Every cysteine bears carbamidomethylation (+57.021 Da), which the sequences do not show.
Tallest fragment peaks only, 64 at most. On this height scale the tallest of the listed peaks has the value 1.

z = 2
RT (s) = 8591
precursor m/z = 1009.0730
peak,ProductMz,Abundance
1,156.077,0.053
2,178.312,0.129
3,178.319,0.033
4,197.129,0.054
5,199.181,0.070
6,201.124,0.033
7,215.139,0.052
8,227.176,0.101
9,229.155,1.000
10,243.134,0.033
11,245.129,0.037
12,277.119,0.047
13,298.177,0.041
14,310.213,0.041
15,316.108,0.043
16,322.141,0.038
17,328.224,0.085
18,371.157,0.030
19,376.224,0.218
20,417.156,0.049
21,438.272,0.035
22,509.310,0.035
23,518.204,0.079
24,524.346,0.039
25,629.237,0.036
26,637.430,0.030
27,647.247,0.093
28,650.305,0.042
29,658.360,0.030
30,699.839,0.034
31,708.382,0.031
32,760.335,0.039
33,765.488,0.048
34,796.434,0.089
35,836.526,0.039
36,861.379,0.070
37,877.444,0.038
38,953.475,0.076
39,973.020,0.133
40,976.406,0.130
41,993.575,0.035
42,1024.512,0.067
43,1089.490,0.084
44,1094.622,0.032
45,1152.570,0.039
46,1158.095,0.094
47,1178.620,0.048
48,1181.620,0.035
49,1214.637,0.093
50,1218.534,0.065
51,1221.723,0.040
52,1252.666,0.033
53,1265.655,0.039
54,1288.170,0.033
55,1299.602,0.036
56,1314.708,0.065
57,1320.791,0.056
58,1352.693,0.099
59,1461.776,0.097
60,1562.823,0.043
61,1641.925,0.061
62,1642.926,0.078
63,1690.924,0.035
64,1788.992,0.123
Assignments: 197.129 -> internal PV; 199.181 -> a2; 201.124 -> internal VT; 215.139 -> internal IT; 227.176 -> b2; 229.155 -> y2; 245.129 -> internal FP; 298.177 -> internal TPV; 310.213 -> b3-H2O; 322.141 -> internal TGY; 328.224 -> b3; 376.224 -> y3; 438.272 -> internal PVLQ; 509.310 -> internal PVLQA; 524.346 -> b5; 637.430 -> b6; 765.488 -> b7; 836.526 -> b8; 1181.620 -> y11; 1221.723 -> b12; 1252.666 -> y12; 1320.791 -> b13; 1641.925 -> b16; 1642.926 -> b16 isotope; 1788.992 -> b17
Candidate sequences:
#1 LITPVLQAGKAEVTGYFPL, 99%
Modifications: none; Elemental formula: C96H153N21O26; Precursor mass error: +0.9 ppm; Share of listed intensity explained: 51%; Cleavages seen: 10 of 18; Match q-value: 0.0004; Precursor neutral mass: 2016.131 Da; Order taken from the database: P4-V5, G9-E12, T14-Y16, P18-L19

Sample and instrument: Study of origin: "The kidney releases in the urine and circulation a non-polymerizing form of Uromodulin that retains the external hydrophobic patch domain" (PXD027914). The sample was obtained from Homo sapiens. The study asks whether a non-polymerizing form of uromodulin that keeps the external hydrophobic patch (THP+EHP) exists in urine and serum. Uromodulin was immunoprecipitated from human urine (after removing polymerizing THP) or from serum and digested with trypsin or chymotrypsin to map its C terminus by LC-MS/MS with different fragmentation modes. The sample: method: Orbitrap Fusion Lumos, chymotrypsin digest, EThcD. Enzyme: chymotrypsin. Method used for fragmentation: HCD.